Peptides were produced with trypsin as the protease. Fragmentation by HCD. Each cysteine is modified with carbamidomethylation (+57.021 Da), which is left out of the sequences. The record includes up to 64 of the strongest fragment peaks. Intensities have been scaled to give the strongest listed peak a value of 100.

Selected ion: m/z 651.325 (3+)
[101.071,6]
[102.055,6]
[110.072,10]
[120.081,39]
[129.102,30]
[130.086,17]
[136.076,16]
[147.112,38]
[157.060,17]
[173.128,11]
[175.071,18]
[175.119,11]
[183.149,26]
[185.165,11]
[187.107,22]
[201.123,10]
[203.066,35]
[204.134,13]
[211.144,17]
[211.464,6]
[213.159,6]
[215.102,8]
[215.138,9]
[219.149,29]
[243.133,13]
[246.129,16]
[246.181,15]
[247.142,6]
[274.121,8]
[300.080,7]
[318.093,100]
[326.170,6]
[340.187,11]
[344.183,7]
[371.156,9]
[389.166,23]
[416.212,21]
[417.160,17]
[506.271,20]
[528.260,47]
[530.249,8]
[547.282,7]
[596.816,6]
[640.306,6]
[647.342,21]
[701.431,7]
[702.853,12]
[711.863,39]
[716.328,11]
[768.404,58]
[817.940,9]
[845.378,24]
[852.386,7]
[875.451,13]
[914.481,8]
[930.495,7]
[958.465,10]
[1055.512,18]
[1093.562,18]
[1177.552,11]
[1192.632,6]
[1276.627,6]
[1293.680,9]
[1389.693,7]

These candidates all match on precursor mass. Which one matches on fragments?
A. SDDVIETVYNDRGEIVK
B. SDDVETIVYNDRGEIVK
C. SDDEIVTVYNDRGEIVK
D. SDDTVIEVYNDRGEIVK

SDDVIETVYNDRGEIVK, candidate A.

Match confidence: 0.99
Identified fragments: b3 = 318.093, y13^2 = 768.404, y12^2 = 711.863, y1 = 147.112, b2 = 203.066, y1-H2O = 129.102, b15-NH3^2 = 845.378, a4 = 389.166, internal-DV-CO = 187.107, y11^2 = 647.342, a2 = 175.071, y9 = 1093.562, y1-NH3 = 130.086, b4 = 417.160, imm. Y = 136.076, y2 = 246.181, y15^2 = 875.451, internal-IE = 243.133, y12-H2O^2 = 702.853, internal-TV-CO = 173.128, internal-VI-CO = 185.165, internal-TV = 201.123, y11 = 1293.680, y14^2 = 817.940, internal-IE-CO = 215.138, b5 = 530.249, internal-DV = 215.102, y9^2 = 547.282, y8 = 930.495, y6 = 701.431, internal-IET = 344.183, b3-H2O = 300.080, y10 = 1192.632, internal-IET-H2O = 326.170, internal-VI = 213.159, y10^2 = 596.816, imm. E = 102.055